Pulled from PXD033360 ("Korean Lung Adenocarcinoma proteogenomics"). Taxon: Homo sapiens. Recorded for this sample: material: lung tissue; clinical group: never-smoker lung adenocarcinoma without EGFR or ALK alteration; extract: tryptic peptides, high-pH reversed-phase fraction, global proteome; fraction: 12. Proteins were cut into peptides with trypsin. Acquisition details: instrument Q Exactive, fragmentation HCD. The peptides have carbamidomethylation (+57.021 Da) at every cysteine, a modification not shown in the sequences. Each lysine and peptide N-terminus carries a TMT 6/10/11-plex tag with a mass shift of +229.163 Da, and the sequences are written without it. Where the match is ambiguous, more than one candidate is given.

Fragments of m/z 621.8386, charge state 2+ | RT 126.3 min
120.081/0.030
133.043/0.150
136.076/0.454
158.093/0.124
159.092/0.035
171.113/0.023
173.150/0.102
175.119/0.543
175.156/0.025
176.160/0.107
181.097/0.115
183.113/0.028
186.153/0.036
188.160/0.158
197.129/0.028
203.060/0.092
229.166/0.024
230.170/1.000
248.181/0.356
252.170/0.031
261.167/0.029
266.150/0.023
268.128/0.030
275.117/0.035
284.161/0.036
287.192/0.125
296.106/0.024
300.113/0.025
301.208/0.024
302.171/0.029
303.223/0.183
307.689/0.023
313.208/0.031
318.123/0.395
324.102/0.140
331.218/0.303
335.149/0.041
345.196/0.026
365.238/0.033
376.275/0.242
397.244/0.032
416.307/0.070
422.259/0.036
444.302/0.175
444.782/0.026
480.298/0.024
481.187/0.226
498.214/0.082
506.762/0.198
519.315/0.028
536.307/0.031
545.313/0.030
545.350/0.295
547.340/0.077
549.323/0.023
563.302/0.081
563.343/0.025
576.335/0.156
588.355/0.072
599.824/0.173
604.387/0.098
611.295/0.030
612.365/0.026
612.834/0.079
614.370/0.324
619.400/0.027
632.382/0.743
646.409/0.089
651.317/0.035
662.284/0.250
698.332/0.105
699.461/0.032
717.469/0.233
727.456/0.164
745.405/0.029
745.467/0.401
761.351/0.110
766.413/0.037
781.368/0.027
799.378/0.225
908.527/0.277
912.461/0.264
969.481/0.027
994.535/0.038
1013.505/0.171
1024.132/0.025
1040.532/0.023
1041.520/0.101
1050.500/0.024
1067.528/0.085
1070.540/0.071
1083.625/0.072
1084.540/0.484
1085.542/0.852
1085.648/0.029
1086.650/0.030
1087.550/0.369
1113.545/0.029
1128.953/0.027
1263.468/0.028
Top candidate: TLTSIYCR (confidence 99%)
Elemental formula: C51[13C]4H92N13[15N]O16S; Precursor error: -1.2 ppm; Bonds covered: 7 of 7; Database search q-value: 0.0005; From protein: Protein PML (PML, P29590); Order not fixed by the main ion series: none
Assignments: 175.119 y1+, 335.149 y2+, 498.214 y3+, 611.295 y4+, 698.332 y5+, 799.378 y6+, 912.461 y7+, 331.218 b1+, 444.302 b2+, 545.350 b3+, 632.382 b4+, 745.467 b5+, 908.527 b6+, 158.093 y1-NH3+, 318.123 y2-NH3+, 481.187 y3-NH3+, 781.368 y6-H2O+, 614.370 b4-H2O+, 727.456 b5-H2O+, 303.223 a1+, 416.307 a2+, 604.387 a4+, 717.469 a5+, 612.834 prec-H2O++, 284.161 internal LTS-H2O, 296.106 internal YC-CO, 302.171 internal LTS, 324.102 internal YC, 133.043 imm. C(cam), 136.076 imm. Y, 230.170 tag ion